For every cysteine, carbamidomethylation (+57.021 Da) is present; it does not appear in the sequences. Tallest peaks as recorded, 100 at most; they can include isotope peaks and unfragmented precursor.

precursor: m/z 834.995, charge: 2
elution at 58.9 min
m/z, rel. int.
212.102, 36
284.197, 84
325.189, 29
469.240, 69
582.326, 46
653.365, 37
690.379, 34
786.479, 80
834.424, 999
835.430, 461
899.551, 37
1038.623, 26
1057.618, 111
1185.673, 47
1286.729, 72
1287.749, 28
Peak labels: 786.479 (y8), 899.551 (y9 +L), 1057.618 (y11 +GT), 1185.673 (y12 +Q), 1286.729 (y13 +T), 284.197 (b3 +VAI)
Top hit: VAIVTQGTLPTVAATVK
How sure: 90%
Molecular formula: C75H133N19O23
Cleavages seen: 6 of 16
Protein: Adenosine kinase (AO090009000617, Q2UTS1)
Location: 261-277
Species: Aspergillus oryzae
Observed mass: 1667.975 Da

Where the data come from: Organisms in this study: Lathyrus oleraceus and Aspergillus oryzae RIB40. Aqueous extracts of colonized peas; SDC lysis, TCEP/CAA reduction-alkylation, Lys-C/trypsin digestion, C18 cleanup; nanoLC C18 85 min gradient, Orbitrap Exploris 480 DDA HCD, technical triplicates. Conditions of this sample: material: aqueous extract of colonized pea; time: 7 days; medium: whole yellow pea (solid-state fermentation). For digestion, trypsin was used. Instrument: Orbitrap Exploris 480.